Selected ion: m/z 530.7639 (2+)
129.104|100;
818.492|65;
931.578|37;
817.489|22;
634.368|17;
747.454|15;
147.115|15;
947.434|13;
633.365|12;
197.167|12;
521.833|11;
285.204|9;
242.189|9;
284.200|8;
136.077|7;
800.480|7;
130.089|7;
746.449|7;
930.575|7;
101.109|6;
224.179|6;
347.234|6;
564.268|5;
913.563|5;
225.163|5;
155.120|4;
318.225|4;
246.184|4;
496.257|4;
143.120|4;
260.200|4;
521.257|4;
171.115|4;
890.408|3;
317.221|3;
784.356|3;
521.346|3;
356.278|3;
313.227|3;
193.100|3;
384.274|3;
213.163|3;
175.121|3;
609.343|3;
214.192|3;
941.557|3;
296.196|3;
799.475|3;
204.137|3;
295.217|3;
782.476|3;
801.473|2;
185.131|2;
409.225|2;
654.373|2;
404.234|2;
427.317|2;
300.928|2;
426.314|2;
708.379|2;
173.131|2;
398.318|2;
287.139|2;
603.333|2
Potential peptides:
1. IGGDDAQAWK: 80%
Neutral mass: 1059.513 Da
Fragment ions: imm(K) = 101.109, y1-H2O = 129.104, y1-NH3 = 130.089, a2 = 143.120, y1 = 147.115, b2 = 171.115, y3 = 404.234, y5 = 603.333, y8 = 890.408, y9 = 947.434

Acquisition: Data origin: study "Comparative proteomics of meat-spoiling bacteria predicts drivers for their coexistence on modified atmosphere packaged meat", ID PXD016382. Enzyme: trypsin. MS2 spectra: HCD, acquired on Q Exactive HF-X.